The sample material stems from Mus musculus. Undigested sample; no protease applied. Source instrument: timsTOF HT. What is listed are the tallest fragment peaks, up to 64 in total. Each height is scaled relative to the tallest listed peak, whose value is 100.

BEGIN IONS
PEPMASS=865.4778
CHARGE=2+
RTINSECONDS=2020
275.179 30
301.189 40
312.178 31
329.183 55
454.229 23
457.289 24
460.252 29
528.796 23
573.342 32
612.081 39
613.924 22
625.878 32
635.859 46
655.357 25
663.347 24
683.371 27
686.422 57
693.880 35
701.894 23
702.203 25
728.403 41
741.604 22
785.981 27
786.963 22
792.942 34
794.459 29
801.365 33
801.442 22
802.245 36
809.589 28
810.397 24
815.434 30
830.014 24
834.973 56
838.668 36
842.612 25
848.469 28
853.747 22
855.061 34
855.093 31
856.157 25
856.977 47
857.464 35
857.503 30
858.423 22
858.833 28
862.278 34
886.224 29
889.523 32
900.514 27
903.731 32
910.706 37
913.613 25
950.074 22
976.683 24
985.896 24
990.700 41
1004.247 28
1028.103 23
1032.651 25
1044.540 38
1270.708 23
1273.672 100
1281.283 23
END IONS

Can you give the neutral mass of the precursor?
1728.941 Da, the result of (m/z minus 1.00728) times 2.

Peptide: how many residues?
The peptide has 16 residues.

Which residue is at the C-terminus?
Glutamine, i.e. Q.

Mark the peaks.
y4 460.252, y5 573.342, y6 686.422, y7 801.442, y8 900.514, y11 1273.672, b4 329.183, b7 683.371, b10 1044.540, b12 1270.708, b12++ 635.859, b14++ 728.403, y14-NH3++ 792.942, a4 301.189, p-NH3++ 856.977

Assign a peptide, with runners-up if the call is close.
* GASLKPEFVDIINAKQ - 99%

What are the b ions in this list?
b4, b7, b10, b12 and b14.

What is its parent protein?
Triosephosphate isomerase (Tpi1, P17751), residues 234 to 249.